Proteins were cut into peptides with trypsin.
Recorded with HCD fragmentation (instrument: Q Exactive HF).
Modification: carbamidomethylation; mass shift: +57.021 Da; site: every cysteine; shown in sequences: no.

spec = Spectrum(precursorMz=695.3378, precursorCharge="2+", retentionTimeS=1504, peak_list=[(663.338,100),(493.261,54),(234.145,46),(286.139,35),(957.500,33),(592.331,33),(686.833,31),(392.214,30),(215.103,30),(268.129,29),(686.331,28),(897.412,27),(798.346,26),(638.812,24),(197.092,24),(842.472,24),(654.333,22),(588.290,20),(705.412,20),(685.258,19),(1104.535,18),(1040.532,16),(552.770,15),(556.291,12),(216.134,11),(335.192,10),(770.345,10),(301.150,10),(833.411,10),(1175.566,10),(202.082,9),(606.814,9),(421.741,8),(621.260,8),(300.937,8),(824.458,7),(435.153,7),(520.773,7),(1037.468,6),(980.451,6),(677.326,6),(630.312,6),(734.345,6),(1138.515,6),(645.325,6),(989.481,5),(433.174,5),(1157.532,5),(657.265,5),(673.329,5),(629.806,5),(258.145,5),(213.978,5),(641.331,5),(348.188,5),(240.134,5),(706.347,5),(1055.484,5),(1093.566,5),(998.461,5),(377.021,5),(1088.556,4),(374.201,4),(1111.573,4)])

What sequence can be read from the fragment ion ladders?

A neutral mass of 1388.661 Da follows from the precursor at m/z 695.3378 with charge 2+.

y series (read from the C-terminus; start 19.018, water plus a proton):
y2 234.145: +215.127 = a gap that fits K + S (order open)
y3 335.192: +101.047 = T
y4 392.214: +57.022 = G
y5 493.261: +101.047 = T
y6 592.331: +99.070 = V
y7 705.412: +113.081 = L/I
y8 842.472: +137.060 = H
y9 957.500: +115.028 = D
y10 1104.535: +147.035 = M(+15.99)
y11 1175.566: +71.031 = A
Between the last y ion and the whole peptide (MH+): 214.10 = a gap that fits D + V (order open)

b series, reading in from the N-terminus, initial value a proton (1.007):
b2 215.103: +214.096 = a gap that fits D + V (order open)
b3 286.139: +71.036 = A
b4 433.174: +147.035 = M(+15.99)
b6 685.258: +252.084 = a gap that fits D + H (order open)
b7 798.346: +113.088 = L/I
b8 897.412: +99.066 = V
b9 998.461: +101.049 = T
b10 1055.484: +57.023 = G
Step from the last b ion to MH+ less water: 316.17 = a gap (residues unknown)

These steps get as far as (214.096 Da)AM[Oxidation]DHLVTGT(215.127 Da), leaving the gaps open. Any L could be I.

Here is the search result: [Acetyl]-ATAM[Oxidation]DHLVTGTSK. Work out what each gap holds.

- [Acetyl]-AT: calculated 214.095, observed 214.096
- SK: calculated 215.127, observed 215.127
Calculated mass 1388.661 Da; observed 1388.661 Da.

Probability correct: 0.99
Marked peaks:
  197.092 b(2)-18
  215.103 b(2)
  216.134 y(2)-18
  234.145 y(2)
  258.145 a(3)
  268.129 b(3)-18
  286.139 b(3)
  335.192 y(3)
  374.201 y(4)-18
  392.214 y(4)
  421.741 y(8)^2+
  433.174 b(4)
  435.153 TAM[Oxidation]D internal
  493.261 y(5)
  520.773 y(10)-64^2+
  552.770 y(10)^2+
  556.291 y(11)-64^2+
  588.290 y(11)^2+
  592.331 y(6)
  606.814 y(12)-64^2+
  621.260 b(6)-64
  629.806 y(12)-18^2+
  630.312 y(12)-18^2+ isotope
  638.812 y(12)^2+
  657.265 a(6)
  663.338 precursor-64^2+
  685.258 b(6)
  686.331 precursor-18^2+
  686.833 precursor-18^2+ isotope
  705.412 y(7)
  734.345 b(7)-64
  770.345 a(7)
  798.346 b(7)
  824.458 y(8)-18
  833.411 b(8)-64
  842.472 y(8)
  897.412 b(8)
  957.500 y(9)
  980.451 b(9)-18
  998.461 b(9)
  1037.468 b(10)-18
  1040.532 y(10)-64
  1055.484 b(10)
  1104.535 y(10)
  1111.573 y(11)-64
  1138.515 b(11)-18
  1175.566 y(11)